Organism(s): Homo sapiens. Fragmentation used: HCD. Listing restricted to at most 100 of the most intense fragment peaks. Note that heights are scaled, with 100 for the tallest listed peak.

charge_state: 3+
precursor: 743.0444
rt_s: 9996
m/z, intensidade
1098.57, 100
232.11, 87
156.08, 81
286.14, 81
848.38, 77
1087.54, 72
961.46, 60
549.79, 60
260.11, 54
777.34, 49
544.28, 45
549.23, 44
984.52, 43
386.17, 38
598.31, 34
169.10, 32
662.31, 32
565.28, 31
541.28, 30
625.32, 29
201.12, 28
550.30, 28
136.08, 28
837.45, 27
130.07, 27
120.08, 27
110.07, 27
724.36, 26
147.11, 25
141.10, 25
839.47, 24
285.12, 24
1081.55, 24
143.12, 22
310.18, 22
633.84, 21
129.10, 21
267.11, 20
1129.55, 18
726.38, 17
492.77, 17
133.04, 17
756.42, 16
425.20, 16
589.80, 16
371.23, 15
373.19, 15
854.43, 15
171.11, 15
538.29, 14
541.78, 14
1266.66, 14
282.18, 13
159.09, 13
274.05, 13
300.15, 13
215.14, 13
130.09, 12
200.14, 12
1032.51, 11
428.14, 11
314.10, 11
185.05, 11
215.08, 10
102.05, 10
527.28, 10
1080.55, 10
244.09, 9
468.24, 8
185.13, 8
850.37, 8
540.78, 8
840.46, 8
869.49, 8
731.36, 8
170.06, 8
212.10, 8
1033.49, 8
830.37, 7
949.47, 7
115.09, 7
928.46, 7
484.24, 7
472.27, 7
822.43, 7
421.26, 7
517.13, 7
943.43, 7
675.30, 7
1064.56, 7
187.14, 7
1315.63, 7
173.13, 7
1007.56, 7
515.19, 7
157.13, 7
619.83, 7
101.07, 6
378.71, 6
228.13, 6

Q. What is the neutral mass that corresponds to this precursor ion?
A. The neutral mass is 2226.111 Da, from (m/z − 1.00728) × 3.

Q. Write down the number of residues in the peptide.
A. The peptide has 19 residues.

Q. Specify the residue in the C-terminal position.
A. Histidine, i.e. H.

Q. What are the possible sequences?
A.
- C(+57.02)VILRNIDNPALADIYTEH: 0.99

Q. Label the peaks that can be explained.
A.
1098.57  b_9
232.11  a_2
156.08  y_1
848.38  y_7
961.46  y_8
549.79  b_9^2
260.11  b_2
777.34  y_6
549.23  y_4
984.52  b_8
386.17  y_3
598.31  b_10^2
169.10  PA internal
662.31  y_5
565.28  y_10^2
625.32  b_11-17^2
136.08  imm. Y
110.07  imm. H
141.10  PA-28 internal
285.12  y_2
1081.55  b_9-17
633.84  b_11^2
267.11  y_2-18
1129.55  y_10
492.77  b_8^2
133.04  a_1
756.42  b_6
589.80  b_10-17^2
373.19  b_3
1266.66  b_11
282.18  PAL internal
300.15  LAD internal
200.14  NI-28 internal
102.05  imm. E
1080.55  b_9-18
468.24  PALAD internal
185.13  AL internal
540.78  b_9-18^2
869.49  b_7
212.10  NP internal
830.37  y_7-18
157.13  AL-28 internal
378.71  b_6^2
228.13  NI internal

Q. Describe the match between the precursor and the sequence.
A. Theoretical m/z = 743.0440, thus error = +0.5 ppm.

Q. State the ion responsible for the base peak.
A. Peak m/z 1098.57 -> b_9: the first 9 residues (CVILRNIDN), charge 1+.

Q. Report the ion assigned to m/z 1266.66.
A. Peak at m/z 1266.66, assigned b_11: the first 11 residues (CVILRNIDNPA), charge 1+.

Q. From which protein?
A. WD repeat-containing protein 1 (WDR1, O75083), residues 39 to 57.